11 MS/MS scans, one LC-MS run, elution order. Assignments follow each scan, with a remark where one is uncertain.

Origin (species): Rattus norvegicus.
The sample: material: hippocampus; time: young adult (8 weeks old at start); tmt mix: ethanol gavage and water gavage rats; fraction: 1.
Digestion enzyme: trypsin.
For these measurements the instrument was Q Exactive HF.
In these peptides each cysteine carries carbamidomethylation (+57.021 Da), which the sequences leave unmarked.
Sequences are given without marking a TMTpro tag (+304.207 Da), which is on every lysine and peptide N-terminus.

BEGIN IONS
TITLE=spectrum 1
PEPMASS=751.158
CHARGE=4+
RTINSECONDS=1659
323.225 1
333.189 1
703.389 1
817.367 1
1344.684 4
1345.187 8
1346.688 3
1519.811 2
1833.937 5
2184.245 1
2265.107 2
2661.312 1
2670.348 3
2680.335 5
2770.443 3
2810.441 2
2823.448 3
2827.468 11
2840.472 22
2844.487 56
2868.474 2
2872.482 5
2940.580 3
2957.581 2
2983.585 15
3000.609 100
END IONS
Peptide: no peptide assigned

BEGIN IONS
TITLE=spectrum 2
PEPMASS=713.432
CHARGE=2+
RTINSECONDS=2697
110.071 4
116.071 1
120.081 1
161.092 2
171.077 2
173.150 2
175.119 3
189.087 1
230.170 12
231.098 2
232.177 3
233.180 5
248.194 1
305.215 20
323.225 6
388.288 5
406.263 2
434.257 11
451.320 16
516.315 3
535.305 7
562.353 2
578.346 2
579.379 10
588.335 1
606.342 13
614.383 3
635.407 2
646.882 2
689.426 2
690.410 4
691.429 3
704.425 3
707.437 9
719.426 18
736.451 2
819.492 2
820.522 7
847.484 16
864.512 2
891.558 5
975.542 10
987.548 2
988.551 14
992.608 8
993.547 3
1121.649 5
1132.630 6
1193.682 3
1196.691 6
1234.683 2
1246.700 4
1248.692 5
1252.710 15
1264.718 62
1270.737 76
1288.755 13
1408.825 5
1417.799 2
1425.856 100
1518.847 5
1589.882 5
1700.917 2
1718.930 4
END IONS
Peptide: ETALQQK
Estimated confidence: 95%
Alternatives: none in contention
Assignments: {"cleaved tag": 305.215, "a1": 406.263, "b1": 434.257, "y1": 451.320, "b2": 535.305, "y2-NH3": 562.353, "a3": 578.346, "y2": 579.379, "b3-H2O": 588.335, "b3": 606.342, "y3-H2O": 689.426, "y3-NH3": 690.410, "a4": 691.429, "parent-H2O^2+": 704.425, "y3": 707.437, "b4": 719.426, "a5": 819.492, "y4": 820.522, "b5": 847.484, "y5": 891.558, "b6": 975.542, "y6": 992.608, "parent": 1425.856}

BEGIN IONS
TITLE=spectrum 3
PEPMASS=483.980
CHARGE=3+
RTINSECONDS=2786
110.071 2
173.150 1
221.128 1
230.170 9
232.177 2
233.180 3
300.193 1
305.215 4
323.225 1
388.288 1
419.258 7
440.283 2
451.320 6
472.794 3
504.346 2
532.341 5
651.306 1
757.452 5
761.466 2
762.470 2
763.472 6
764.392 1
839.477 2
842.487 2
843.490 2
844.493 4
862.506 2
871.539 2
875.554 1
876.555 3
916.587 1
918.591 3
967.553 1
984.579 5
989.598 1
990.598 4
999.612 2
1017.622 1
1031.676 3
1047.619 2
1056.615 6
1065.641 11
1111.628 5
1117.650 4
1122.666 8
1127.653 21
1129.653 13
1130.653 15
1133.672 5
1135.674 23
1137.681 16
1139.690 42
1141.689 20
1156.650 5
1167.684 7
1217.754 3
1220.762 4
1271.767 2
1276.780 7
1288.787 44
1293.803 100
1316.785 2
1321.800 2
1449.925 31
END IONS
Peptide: unassigned

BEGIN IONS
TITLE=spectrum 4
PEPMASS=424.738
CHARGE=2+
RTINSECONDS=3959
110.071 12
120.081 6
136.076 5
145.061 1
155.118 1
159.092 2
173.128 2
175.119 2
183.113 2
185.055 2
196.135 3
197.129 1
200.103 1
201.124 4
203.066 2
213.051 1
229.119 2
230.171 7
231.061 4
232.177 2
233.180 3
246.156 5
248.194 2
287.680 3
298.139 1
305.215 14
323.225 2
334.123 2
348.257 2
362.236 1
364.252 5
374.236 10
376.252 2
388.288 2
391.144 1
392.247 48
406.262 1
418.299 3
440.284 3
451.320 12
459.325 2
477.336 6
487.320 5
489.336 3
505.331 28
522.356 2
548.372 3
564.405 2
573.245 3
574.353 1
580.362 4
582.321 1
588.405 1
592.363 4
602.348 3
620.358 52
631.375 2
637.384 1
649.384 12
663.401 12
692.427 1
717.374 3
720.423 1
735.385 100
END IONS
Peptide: no peptide assigned

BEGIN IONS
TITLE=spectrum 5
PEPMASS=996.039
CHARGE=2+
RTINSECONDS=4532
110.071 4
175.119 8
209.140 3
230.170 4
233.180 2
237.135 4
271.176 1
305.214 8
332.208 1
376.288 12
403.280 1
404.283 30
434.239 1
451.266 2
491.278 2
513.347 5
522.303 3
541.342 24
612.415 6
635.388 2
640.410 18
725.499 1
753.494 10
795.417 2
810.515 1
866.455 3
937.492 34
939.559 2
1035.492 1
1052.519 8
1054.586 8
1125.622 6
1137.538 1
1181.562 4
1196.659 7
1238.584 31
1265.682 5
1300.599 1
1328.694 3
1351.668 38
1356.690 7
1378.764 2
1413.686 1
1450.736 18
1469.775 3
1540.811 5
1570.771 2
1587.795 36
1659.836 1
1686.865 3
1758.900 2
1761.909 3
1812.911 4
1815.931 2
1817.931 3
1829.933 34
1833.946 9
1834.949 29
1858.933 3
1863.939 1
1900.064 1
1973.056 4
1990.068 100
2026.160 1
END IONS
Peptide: no peptide assigned

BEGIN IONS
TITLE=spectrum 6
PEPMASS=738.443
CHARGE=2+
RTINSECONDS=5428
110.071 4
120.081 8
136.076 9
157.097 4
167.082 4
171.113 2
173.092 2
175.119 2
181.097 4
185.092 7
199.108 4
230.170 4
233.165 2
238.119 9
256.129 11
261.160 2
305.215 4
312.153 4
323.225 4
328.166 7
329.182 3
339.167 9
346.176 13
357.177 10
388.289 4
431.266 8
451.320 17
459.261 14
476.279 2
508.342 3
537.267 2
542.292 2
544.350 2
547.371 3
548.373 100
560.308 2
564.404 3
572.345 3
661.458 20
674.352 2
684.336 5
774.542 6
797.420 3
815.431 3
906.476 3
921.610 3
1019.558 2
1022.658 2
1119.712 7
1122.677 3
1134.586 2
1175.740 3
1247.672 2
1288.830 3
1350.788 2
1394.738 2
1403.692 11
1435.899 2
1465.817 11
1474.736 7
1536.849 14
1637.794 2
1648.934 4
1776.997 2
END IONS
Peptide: YSM[Oxidation]LIPK
Estimated confidence: 70%
Alternatives: none in contention
Assignments: {"imm(Y)": 136.076, "cleaved tag": 305.215, "y1": 451.320, "y2": 548.373, "y3": 661.458, "a3": 674.352, "b3-H2O": 684.336, "y4": 774.542, "b4-H2O": 797.420, "b4": 815.431}

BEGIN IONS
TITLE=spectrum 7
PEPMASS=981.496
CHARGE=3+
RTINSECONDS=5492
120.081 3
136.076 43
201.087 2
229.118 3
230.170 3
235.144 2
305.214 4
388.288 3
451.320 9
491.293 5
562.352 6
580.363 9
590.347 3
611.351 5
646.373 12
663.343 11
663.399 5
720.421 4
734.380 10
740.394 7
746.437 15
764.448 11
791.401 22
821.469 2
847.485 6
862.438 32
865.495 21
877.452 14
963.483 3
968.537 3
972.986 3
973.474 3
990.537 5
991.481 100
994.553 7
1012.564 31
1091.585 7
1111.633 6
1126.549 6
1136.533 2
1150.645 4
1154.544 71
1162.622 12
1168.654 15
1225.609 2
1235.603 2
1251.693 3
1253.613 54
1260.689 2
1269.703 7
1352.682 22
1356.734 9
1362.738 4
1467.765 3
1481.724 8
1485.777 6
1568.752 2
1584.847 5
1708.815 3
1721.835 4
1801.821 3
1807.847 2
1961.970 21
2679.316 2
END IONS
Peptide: no confident match

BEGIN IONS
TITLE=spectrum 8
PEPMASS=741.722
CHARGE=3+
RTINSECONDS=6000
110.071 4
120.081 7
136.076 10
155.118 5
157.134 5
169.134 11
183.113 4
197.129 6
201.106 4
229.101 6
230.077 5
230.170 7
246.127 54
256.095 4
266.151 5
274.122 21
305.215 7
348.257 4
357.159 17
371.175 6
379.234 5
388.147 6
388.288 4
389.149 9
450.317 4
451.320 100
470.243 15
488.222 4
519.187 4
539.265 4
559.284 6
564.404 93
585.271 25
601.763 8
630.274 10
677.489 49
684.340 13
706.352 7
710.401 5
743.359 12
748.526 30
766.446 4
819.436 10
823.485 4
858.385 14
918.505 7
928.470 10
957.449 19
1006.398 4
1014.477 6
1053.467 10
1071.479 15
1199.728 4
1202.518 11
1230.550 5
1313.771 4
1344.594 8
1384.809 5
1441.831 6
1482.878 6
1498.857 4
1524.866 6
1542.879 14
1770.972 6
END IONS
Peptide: none found

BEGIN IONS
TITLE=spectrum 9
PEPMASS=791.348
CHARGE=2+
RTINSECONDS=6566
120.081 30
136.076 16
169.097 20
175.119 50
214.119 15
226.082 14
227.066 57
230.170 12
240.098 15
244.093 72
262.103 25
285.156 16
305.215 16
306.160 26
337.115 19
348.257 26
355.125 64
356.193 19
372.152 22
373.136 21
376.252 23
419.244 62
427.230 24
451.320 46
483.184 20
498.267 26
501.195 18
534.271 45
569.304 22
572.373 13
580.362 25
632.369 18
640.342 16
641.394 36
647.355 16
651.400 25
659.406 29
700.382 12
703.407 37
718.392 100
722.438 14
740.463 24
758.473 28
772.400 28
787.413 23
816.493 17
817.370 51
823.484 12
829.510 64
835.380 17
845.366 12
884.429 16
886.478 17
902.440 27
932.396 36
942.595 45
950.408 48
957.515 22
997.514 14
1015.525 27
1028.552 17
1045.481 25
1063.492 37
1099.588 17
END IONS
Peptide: no reliable match

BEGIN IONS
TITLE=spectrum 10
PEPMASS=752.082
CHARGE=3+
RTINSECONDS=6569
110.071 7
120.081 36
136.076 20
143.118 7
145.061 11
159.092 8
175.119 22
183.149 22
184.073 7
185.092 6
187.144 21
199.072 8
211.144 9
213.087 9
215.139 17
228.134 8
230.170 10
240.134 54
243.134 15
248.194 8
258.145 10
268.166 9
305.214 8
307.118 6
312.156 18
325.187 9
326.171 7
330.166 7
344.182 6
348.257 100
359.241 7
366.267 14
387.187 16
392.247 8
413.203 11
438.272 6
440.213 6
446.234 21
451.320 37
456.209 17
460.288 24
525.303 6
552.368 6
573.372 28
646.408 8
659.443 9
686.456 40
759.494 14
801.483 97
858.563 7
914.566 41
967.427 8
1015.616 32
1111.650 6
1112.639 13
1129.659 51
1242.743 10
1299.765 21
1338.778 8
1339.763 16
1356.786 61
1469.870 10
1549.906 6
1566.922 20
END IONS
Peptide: unassigned

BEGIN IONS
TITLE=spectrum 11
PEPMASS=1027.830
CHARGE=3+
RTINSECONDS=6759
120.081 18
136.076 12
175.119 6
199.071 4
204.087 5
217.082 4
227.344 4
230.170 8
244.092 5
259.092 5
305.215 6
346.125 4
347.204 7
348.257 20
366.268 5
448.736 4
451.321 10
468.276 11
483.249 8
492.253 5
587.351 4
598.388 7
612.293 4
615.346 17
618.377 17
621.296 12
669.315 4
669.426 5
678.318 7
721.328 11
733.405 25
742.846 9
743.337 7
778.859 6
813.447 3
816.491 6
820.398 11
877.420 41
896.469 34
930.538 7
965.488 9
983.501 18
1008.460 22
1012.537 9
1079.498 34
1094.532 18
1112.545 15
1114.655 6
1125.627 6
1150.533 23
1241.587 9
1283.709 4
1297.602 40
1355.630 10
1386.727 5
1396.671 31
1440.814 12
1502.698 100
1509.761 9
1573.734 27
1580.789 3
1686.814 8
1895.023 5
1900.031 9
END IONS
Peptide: unassigned